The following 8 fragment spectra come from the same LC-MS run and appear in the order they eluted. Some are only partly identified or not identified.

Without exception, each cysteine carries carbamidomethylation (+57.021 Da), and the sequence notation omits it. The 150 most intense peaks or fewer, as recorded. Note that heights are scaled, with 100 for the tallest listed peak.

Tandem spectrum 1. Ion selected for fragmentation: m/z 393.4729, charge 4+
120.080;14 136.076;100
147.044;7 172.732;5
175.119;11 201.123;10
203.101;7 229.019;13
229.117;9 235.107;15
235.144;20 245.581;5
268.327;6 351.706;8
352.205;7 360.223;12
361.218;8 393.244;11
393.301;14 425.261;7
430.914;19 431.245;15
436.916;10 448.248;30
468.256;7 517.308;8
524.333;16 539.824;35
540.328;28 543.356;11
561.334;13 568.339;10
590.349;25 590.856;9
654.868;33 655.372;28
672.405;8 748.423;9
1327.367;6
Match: YVETPR[Dimethyl]VHISSVR
Assignment confidence: 85%
Peak labels: 136.076 Imm-Y, 539.824 y9++, 654.868 y11++, 448.248 y4, 540.328 y9++ isotope, 655.372 y11++ isotope, 590.349 y10++, 235.144 a2, 561.334 y5, 360.223 y9+++, 175.119 y1, 436.916 y11+++, 201.123 int(IS), 229.117 int(VE), 590.856 y10++ isotope, 361.218 y3

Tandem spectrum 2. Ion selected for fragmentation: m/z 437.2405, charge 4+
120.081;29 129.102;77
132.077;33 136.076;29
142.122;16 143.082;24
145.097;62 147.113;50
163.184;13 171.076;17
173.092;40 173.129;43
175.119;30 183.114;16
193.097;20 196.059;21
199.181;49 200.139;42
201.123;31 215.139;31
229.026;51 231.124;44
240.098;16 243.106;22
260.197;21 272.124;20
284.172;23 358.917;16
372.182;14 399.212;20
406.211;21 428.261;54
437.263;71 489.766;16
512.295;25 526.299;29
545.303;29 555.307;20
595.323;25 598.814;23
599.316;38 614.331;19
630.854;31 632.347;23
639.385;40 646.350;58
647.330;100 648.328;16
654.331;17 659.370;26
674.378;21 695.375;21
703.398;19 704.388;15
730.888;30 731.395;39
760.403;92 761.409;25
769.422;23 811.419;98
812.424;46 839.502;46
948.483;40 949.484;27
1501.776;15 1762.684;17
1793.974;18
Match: ITAAEALKHPW[Oxidation]ISHR
Assignment confidence: 45%
Other possibilities: ITAAEALKHP[Oxidation]WISHR [30%]
The site of the modification is ambiguous.
Peak labels under the best match: 811.419 y6, 812.424 y6 isotope, 948.483 y7, 731.395 y12++ isotope, 630.854 y10++, 215.139 b2, 175.119 y1, 730.888 y12++, 949.484 y7 isotope, 512.295 y4, 595.323 y9++, 695.375 y11++, 674.378 b12++, 406.211 y6++, 399.212 y3

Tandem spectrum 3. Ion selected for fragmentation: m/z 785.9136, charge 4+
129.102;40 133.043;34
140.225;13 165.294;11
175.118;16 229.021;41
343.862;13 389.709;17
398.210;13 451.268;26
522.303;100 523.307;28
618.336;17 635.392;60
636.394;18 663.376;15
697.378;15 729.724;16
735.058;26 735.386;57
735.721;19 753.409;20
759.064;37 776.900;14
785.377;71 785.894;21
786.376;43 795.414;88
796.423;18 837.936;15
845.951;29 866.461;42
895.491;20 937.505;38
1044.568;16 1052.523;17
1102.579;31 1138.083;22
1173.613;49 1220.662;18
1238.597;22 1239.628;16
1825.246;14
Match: NSKPIHTTILN[Deamidated]PHVHVIGEDAACIAYIR
Assignment confidence: 50%
Other possibilities: N[Deamidated]SKPIHTTILNPHVHVIGEDAACIAYIR [35%]
The site of the modification is ambiguous.
Peak labels under the best match: 522.303 y4, 795.414 y6, 635.392 y5, 735.386 b20+++, 1173.613 b22++, 866.461 y7, 937.505 y8, 759.064 b21+++, 133.043 Imm-C(cam), 1102.579 b20++, 845.951 b15++, 523.307 y4 isotope, 451.268 y3, 1138.083 b21++, 1238.597 y11, 895.491 b16++, 735.721 b20+++ isotope, 796.423 y6 isotope, 636.394 y5 isotope, 1220.662 b11, 389.709 b7++, 1052.523 y9, 175.118 y1, 398.210 y6++

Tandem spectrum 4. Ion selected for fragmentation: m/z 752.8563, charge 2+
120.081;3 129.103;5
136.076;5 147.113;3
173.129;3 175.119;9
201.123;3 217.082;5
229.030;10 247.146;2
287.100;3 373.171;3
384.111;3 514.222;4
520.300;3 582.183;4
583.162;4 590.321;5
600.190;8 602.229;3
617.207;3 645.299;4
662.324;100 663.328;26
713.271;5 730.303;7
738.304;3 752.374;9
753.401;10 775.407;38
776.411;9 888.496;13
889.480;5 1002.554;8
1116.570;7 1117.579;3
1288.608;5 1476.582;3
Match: TDN[Deamidated]GNNLLPFQDR
Assignment confidence: 95%
Peak labels: 662.324 y5, 775.407 y6, 663.328 y5 isotope, 888.496 y7, 175.119 y1, 776.411 y6 isotope, 600.190 b6-NH3, 1002.554 y8, 1116.570 y9, 730.303 b7, 1288.608 y11, 713.271 b7-NH3, 217.082 b2, 645.299 y5-NH3, 1117.579 y9 isotope, 617.207 b6, 120.081 Imm-F, 287.100 int(N[Deamidated]GN)

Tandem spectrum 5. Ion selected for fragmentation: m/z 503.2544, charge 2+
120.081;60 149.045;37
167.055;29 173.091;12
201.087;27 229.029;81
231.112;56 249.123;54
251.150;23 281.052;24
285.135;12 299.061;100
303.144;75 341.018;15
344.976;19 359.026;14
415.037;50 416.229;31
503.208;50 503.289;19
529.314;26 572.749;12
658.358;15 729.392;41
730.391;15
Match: EFAEILHF
Assignment confidence: 99%
Peak labels: 303.144 y2, 120.081 Imm-F, 249.123 a2, 729.392 y6, 416.229 y3, 529.314 y4, 730.391 y6 isotope, 658.358 y5, 285.135 y2-H2O

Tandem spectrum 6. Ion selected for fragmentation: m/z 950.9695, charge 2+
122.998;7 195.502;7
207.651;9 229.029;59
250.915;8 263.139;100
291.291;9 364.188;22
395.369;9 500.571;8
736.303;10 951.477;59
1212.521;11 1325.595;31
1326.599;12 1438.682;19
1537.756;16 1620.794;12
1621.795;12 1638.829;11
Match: NSSIASDIHGDDLIVTPF
Assignment confidence: 90%
Peak labels: 263.139 y2, 1325.595 b13, 364.188 y3, 1438.682 b14, 1537.756 b15, 1326.599 b13 isotope, 1621.795 b16-H2O isotope, 1620.794 b16-H2O, 1638.829 b16, 1212.521 b12

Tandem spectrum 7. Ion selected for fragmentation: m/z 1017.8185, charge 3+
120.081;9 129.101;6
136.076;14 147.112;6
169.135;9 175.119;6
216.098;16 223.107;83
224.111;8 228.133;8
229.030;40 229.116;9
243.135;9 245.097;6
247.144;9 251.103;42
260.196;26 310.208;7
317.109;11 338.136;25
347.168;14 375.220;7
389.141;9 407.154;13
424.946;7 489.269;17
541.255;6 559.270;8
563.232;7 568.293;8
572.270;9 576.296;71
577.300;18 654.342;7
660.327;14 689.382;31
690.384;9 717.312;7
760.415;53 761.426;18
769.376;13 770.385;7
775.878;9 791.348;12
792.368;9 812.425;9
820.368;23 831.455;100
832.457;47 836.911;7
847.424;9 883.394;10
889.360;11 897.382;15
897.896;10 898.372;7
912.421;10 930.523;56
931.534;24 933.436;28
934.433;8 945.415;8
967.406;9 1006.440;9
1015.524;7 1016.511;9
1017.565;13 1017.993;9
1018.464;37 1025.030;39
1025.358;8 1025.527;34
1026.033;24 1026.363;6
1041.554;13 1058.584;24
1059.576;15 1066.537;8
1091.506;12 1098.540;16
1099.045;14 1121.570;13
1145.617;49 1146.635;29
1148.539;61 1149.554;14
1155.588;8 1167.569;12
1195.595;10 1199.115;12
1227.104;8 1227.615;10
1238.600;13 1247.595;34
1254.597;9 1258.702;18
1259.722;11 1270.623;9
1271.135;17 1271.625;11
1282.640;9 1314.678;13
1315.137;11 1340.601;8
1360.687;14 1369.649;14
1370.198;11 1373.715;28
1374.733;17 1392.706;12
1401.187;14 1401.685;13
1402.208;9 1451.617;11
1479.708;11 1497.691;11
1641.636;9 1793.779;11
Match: SYSSSSGSLM[Oxidation]PSLENLDLSQVAAISNDLK with a sodium ion in place of a proton (+21.982 Da) (unlocalised)
Assignment confidence: 90%
Peak labels: 831.455 y8, 223.107 a2, 576.296 y5, 930.523 y9, 760.415 y7, 1145.617 y11, 832.457 y8 isotope, 251.103 b2, 1025.030 y19++, 1025.527 y19++ isotope, 689.382 y6, 1373.715 y13, 260.196 y2, 338.136 b3, 1058.584 y10, 931.534 y9 isotope, 1026.033 y19++ 2nd isotope, 1258.702 y12, 577.300 y5 isotope, 489.269 y4, 216.098 int(SQ), 1098.540 y20++, 136.076 Imm-Y, 1099.045 y20++ isotope, 1401.187 y27++, 1041.554 y10-NH3, 407.154 b4-H2O, 1401.685 y27++ isotope, 1451.617 b14, 317.109 int(SND), 1793.779 b17, 1227.615 y23++ isotope, 1270.623 y24++, 690.384 y6 isotope, 229.116 int(LD), 1227.104 y23++, 1066.537 y20-CH4SO++, 224.111 a2 isotope, 228.133 int(NL), 559.270 y5-NH3, 375.220 y3, 129.101 y1-H2O, 245.097 int(M[Oxidation]P), 147.112 y1

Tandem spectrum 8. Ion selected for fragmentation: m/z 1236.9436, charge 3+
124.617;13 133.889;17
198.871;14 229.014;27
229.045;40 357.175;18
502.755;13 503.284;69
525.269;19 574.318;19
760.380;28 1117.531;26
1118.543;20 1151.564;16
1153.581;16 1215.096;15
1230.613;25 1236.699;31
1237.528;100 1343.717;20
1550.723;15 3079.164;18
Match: DIQPAPSAEELAEQLDLGEEASALLLEDGEAPASTK at M+1
Assignment confidence: 90%
Peak labels: 503.284 y5, 760.380 y8, 1117.531 y11, 1230.613 y12, 1343.717 y13, 1118.543 y11 isotope, 525.269 b5, 574.318 y6, 357.175 b3, 1151.564 b11

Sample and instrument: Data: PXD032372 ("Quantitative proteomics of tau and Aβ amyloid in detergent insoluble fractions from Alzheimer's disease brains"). Taxon: Homo sapiens. Sample conditions: material: frontal cortex; clinical group: Alzheimer's disease. enzyme=trypsin. The instrument was Orbitrap Eclipse, and the fragmentation method was HCD.